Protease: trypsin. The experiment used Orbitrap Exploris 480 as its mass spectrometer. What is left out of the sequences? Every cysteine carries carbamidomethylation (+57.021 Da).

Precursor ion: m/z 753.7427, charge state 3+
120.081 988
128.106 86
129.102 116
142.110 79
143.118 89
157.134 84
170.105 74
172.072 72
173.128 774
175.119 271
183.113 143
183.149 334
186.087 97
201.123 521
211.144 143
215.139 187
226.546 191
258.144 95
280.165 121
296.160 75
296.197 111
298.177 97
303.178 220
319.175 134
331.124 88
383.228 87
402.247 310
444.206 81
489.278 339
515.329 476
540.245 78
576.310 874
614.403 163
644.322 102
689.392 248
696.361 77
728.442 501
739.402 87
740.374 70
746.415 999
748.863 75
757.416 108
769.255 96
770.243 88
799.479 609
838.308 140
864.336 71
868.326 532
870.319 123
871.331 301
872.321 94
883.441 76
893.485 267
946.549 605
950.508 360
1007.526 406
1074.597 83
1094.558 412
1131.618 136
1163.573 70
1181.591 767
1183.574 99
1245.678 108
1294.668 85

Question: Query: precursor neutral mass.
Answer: 2258.206 Da, i.e. (m/z − 1.00728) × 3.

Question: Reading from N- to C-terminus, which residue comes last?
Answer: Arginine, written R.

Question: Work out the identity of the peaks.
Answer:
175.119  y1
303.178  y2
402.247  y3
515.329  y4
614.403  y5
728.442  y6
799.479  y7
946.549  y8
1074.597  y9
1131.618  y10
1245.678  y11
201.123  b2
644.322  b6
757.416  b7
183.113  b2-18
296.197  b3-18
383.228  b4-18
739.402  b7-18
740.374  b7-17
883.441  b9-18
173.128  a2
172.072  int NG
186.087  int GQ
215.139  int TL
258.144  int ISG
331.124  int SEN
444.206  int LSEN
120.081  imm F

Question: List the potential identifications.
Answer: VTLSENISGLNGQFANVLVQR
Certainty: confident, 99%

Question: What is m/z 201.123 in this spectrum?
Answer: m/z 201.123 corresponds to b2, i.e. the first 2 residues (VT), charge 1+.

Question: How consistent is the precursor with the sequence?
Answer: Calc. m/z 753.7412, error +1.9 ppm.

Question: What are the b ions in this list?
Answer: b2, b6 and b7.